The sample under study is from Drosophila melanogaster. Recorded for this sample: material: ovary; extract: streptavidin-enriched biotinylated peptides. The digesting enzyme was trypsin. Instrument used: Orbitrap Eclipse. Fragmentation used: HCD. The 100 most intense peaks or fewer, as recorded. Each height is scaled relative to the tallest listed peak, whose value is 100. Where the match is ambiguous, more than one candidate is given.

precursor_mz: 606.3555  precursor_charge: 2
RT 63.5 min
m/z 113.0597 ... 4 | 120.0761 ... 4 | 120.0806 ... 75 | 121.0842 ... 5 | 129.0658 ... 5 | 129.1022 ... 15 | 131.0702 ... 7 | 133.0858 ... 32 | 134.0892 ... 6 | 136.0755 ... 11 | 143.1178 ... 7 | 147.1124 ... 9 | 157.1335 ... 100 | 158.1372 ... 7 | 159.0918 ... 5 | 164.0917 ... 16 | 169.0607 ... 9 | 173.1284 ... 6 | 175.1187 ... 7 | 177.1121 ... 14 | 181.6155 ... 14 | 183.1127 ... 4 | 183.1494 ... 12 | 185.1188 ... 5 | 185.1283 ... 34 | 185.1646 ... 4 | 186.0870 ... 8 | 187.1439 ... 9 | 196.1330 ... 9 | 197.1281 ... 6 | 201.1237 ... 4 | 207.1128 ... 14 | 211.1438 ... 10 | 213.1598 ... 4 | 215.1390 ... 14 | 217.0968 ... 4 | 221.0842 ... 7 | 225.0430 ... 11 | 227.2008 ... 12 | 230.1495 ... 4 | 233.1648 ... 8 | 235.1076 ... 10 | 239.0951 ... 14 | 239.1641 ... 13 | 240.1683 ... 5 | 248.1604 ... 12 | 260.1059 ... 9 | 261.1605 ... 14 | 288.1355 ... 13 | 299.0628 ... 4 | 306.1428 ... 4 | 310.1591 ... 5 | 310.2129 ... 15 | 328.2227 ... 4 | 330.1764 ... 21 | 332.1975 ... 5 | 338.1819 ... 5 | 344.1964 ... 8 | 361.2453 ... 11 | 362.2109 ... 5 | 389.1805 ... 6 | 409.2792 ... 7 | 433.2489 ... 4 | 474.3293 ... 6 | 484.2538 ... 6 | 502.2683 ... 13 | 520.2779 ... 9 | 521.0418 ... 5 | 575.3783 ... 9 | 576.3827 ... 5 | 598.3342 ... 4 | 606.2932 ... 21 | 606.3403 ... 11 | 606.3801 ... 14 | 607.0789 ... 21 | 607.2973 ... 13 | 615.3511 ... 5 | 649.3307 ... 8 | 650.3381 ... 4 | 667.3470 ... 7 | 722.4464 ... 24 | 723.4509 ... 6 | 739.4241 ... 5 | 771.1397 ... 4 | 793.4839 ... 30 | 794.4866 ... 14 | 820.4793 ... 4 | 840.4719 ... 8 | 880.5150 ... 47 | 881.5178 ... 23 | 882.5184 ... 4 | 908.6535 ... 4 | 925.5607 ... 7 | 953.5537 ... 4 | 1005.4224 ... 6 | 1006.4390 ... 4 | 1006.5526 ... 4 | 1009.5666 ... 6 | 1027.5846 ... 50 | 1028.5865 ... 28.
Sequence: AIFSAFTLITK, 99%
Formula: C59H94N12O15
Calculated monoisotopic mass: 1210.6962 Da
Intensity explained: 56%
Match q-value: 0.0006
From protein: Mushroom-body expressed, isoform K (mub, M9NEH9)
Taxon: Drosophila melanogaster
Measured neutral mass: 1210.696 Da
What each peak is: imm F 120.0806, imm F+i 121.0842, y1-18 129.1022, y1 147.1124, a2 157.1335, a2+i 158.1372, b2 185.1283, int TL-28 187.1439, int TL-18 197.1281, int FS-28 207.1128, int TL 215.1390, int FS-18 217.0968, y2-18 230.1495, int IF-28 233.1648, int FS 235.1076, y2 248.1604, int IF 261.1605, int FSA-18 288.1355, int FSA 306.1428, int TLI-18 310.2129, int TLI 328.2227, b3 332.1975, int FTL-18 344.1964, y3 361.2453, int FTL 362.2109, int AFTL 433.2489, y4 474.3293, y5 575.3783, y5+i 576.3827, y6 722.4464, y6+i 723.4509, y7 793.4839, y7+i 794.4866, y8 880.5150, y8+i 881.5178, y8+2i 882.5184, y9-18 1009.5666, y9 1027.5846, y9+i 1028.5865